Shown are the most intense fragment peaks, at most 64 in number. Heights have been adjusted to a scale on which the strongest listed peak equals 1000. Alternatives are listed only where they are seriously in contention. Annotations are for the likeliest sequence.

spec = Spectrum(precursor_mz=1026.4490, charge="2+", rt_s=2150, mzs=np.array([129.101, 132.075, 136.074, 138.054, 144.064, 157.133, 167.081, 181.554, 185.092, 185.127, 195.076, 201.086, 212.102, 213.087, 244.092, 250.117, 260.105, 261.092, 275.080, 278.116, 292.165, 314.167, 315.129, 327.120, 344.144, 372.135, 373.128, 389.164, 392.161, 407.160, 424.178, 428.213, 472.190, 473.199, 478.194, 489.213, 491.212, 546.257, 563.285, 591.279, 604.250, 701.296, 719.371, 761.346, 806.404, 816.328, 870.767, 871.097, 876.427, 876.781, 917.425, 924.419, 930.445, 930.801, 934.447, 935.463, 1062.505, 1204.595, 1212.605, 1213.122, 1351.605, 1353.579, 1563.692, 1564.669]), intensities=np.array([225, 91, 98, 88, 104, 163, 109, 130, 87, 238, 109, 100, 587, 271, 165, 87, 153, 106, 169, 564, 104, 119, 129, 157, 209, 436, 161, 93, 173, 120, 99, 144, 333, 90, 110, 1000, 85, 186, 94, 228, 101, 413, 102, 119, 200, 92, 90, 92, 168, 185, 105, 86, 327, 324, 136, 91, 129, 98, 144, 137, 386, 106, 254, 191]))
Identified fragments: 278.12 y2 +C(+57.02)V; 392.16 y3 +N; 489.21 y4 +P; 604.25 y5 +D; 701.30 y6 +P; 816.33 y7 +D; 185.13 b2 +LA; 314.17 b3 +E; 428.21 b4 +N; 591.28 b5 +Y; 719.37 b6 +K; 806.40 b7 +S; 934.45 b8 +Q; 1062.51 b9 +Q; 1351.61 b12 +SSD; 1563.69 b14 +PD; 260.11 y2-H2O; 472.19 y4-NH3; 917.43 b8-NH3; 157.13 a2; 563.29 a5; 185.09 DP-CO internal; 201.09 AE internal; 212.10 PN internal; 213.09 DP internal; 244.09 EN internal; 275.08 NC(+57.02) internal; 292.17 YK internal; 315.13 AEN internal; 372.14 PNC(+57.02) internal; 478.19 AENY internal; 136.07 imm(Y)
Call: LAENYKSQQSSDPDPNC(+57.02)V
ID confidence: 0.99
PTMs: carbamidomethylation on C17
Error: -3.3 ppm
Cleavages seen: 14 of 17
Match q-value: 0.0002
Protein: Lactotransferrin (LTF, P02788)
Location: 430-447
Species: Homo sapiens
Precursor neutral mass: 2050.883 Da
Order taken from the database: L1-A2, C17-V18

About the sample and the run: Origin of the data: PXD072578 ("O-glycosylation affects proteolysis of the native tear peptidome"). Taxon: Homo sapiens. Sample conditions: material: tear fluid; extract: endogenous peptides (10 kDa filtrate). Enzyme: none (no digestion step). Run on Orbitrap Eclipse, fragmented with HCD.